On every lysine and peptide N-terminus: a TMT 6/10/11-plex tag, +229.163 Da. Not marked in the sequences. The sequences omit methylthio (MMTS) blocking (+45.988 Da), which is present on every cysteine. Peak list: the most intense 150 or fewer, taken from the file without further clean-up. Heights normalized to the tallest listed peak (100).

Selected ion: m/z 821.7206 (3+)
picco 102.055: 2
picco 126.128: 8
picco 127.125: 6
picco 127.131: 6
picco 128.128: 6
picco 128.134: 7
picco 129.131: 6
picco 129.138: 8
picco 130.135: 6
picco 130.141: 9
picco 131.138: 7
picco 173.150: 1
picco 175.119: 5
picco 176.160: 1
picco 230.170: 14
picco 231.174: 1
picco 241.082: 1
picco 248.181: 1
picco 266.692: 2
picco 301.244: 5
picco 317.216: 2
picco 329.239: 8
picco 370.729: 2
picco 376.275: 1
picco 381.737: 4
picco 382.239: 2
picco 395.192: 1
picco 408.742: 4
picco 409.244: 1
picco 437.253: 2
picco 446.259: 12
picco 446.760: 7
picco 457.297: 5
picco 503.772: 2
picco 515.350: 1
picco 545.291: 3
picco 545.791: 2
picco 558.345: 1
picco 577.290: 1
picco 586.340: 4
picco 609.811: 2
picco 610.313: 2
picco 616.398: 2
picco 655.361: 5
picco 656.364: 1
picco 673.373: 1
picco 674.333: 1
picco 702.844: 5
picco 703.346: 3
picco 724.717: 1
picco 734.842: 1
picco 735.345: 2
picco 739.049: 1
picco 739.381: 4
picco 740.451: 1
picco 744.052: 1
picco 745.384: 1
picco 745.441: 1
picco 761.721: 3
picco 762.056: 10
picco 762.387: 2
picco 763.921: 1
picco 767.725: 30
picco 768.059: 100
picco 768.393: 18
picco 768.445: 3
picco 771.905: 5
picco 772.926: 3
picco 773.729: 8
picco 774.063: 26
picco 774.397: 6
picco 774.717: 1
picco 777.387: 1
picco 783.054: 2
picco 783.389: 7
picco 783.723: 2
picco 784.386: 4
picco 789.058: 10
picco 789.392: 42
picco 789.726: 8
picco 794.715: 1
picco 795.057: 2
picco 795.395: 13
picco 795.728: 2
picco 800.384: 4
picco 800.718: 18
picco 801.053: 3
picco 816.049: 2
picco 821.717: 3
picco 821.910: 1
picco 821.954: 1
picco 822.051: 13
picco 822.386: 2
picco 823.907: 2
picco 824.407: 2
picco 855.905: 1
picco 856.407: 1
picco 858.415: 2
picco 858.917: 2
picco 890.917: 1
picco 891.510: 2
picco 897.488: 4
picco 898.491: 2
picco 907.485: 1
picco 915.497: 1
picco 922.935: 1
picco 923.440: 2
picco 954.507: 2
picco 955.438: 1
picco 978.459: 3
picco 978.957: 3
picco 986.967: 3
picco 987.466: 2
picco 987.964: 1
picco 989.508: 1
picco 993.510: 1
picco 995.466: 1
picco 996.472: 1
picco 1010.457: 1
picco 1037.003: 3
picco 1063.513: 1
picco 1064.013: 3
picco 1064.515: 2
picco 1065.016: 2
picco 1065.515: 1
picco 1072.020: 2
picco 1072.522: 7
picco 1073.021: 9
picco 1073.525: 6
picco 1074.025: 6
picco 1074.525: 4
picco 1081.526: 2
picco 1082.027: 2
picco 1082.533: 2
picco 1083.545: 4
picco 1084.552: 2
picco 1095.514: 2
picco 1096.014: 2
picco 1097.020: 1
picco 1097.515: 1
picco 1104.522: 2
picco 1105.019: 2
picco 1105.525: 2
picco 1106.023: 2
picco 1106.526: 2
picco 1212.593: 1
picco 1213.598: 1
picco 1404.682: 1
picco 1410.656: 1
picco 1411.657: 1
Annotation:
mz,ion
175.119,y1
266.692,y2^2
317.216,y3^2
381.737,y4^2
891.510,y5
446.259,y5^2
503.772,y6^2
577.290,y7^2
1411.657,y9
734.842,y10^2
855.905,y12^2
329.239,b1
457.297,b2
586.340,b3
995.466,b6
515.350,y2-NH3
616.398,y3-NH3
745.441,y4-NH3
437.253,y5-H2O^2
989.508,y6-NH3
545.291,y7-CH4SO^2
1404.682,y10-CH4SO
702.844,y10-CH4SO^2
823.907,y12-CH4SO^2
655.361,b4-H3PO4
768.445,b5-H3PO4
897.488,b6-H3PO4
954.507,b7-H3PO4
1083.545,b8-H3PO4
1212.593,b9-H3PO4
301.244,a1
558.345,a3
789.058,precursor-H3PO4^3
800.384,precursor-CH4SO^3
816.049,precursor-NH3^3
821.717,precursor^3
102.055,imm E
230.170,whole tag
126.128,tag reporter
127.125,tag reporter
127.131,tag reporter
128.128,tag reporter
128.134,tag reporter
129.131,tag reporter
129.138,tag reporter
130.135,tag reporter
130.141,tag reporter
131.138,tag reporter
231.174,whole tag 13C
382.239,y4^2 13C
446.760,y5^2 13C
545.791,y7-CH4SO^2 13C
656.364,b4-H3PO4 13C
703.346,y10-CH4SO^2 13C
735.345,y10^2 13C
824.407,y12-CH4SO^2 13C
856.407,y12^2 13C
898.491,b6-H3PO4 13C
996.472,b6 13C
1084.552,b8-H3PO4 13C
1213.598,b9-H3PO4 13C
Candidate: VQES[Phospho]LEGEEM[Oxidation]DEETKR - near certain, 99%
PTMs: phosphorylation on S4 and oxidation on M10
Monoisotopic mass: 2462.1290 Da
Precursor error: +4.5 ppm
Share of listed intensity explained: 33%
Cleavages seen: 13 of 15

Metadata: Organism of origin: Mus musculus. Sample conditions: strain: C57BL/6J; material: quadriceps muscle; extract: TiO2 phosphopeptide enrichment (acetyl-lysine flow-through); sex: male; mixed groups: young, aged, aged + Corylin, pooled reference. Protein cleavage by trypsin. Instrument used: Orbitrap Fusion Lumos.